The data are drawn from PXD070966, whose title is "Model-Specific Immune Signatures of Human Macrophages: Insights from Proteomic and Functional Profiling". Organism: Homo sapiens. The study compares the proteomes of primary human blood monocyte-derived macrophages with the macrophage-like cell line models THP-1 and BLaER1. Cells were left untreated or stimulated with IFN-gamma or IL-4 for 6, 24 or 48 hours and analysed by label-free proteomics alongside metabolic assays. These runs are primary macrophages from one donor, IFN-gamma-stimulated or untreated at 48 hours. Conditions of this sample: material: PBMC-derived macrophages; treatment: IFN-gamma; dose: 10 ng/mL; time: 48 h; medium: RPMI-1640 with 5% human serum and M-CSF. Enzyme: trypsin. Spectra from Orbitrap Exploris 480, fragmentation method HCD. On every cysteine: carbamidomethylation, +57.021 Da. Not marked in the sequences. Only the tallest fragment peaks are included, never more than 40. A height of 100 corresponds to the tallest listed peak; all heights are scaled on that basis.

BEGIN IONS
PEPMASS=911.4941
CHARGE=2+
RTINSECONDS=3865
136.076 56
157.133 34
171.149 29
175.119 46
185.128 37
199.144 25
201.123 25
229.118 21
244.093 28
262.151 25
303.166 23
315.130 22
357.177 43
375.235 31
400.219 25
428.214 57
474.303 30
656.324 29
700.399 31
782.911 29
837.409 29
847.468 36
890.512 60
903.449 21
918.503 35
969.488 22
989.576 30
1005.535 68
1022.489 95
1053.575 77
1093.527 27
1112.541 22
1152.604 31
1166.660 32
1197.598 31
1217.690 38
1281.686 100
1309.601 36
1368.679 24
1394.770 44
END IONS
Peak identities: 1281.69 = y11, 1053.58 = y9, 890.51 = y8, 428.21 = b5, 136.08 = immonium Y, 175.12 = y1, 1394.77 = y12, 357.18 = b4, 1217.69 = y11-CH4SO, 185.13 = b2, 157.13 = a2, 1166.66 = y10, 375.24 = y3, 474.30 = y4, 989.58 = y9-CH4SO, 171.15 = internal VV-CO, 656.32 = b7, 244.09 = internal ADG, 262.15 = y2, 400.22 = a5, 199.14 = internal VV, 201.12 = internal LS, 315.13 = internal ADGA, 229.12 = internal ID
Peptide call: LADGAIDLYAM[Oxidation]VVVLSR (0.99)
Elemental formula: C81H136N20O25S | Share of listed intensity explained: 63% | Cleavages seen: 11 of 16 | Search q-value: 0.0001 | Organism: Homo sapiens